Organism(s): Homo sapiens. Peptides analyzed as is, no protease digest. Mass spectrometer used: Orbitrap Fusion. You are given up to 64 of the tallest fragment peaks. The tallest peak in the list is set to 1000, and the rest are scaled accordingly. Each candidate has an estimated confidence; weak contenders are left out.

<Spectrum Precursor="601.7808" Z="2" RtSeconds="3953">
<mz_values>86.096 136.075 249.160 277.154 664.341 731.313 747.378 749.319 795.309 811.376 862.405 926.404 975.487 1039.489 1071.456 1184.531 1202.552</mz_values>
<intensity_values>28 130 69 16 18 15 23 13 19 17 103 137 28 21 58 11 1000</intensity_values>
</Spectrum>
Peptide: YLDM[Oxidation]NRFDL (prob. 0.99)
Calculated monoisotopic mass: 1201.5438 Da | Mass error: +2.7 ppm | Bonds covered: 5 of 8 | Protein: Vacuolar protein sorting-associated protein 18 homolog (VPS18, Q9P253) | Location: 402-410 | Taxon: Homo sapiens | Order not shown by the fragments: N5-D8
Peaks accounted for: immonium L/I at 86.10 | immonium Y at 136.08 | a2 at 249.16 | b2 at 277.15 | y5 at 664.34 | y6-CH4SO at 747.38 | y6 at 811.38 | y7-CH4SO at 862.41 | y7 at 926.40 | y8-CH4SO at 975.49 | y8 at 1039.49 | b8 at 1071.46 | p at 1202.55